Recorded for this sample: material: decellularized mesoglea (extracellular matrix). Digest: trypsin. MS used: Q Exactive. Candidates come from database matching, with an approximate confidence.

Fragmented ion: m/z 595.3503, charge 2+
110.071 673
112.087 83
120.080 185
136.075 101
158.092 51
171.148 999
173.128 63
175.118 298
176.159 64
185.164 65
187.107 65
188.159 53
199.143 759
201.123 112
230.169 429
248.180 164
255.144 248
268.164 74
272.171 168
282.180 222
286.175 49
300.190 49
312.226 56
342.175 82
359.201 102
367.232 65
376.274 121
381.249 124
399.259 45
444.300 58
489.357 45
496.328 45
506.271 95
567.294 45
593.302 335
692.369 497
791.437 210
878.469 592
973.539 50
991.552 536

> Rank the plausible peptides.
VVLSVVSFSPR (high)

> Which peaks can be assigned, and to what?
112.087 [imm R-NH3]; 120.080 [imm F]; 158.092 [y1-NH3]; 171.148 [a2]; 173.128 [internal-LS-CO]; 175.118 [y1]; 187.107 [internal-SV]; 199.143 [b2]; 201.123 [internal-LS]; 255.144 [y2-NH3]; 268.164 [internal-SVV-H2O]; 272.171 [y2]; 282.180 [internal-VLS-H2O]; 286.175 [internal-SVV]; 300.190 [internal-VLS]; 312.226 [b3]; 342.175 [y3-NH3]; 359.201 [y3]; 381.249 [b4-H2O]; 399.259 [b4]; 506.271 [y4]; 593.302 [y5]; 692.369 [y6]; 791.437 [y7]; 878.469 [y8]; 973.539 [y9-H2O]; 991.552 [y9]

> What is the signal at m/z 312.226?
It is b3 at m/z 312.226: the first 3 residues (VVL), charge 1+.

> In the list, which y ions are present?
y1, y2, y3, y4, y5, y6, y7, y8 and y9.

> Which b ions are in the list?
b2, b3 and b4.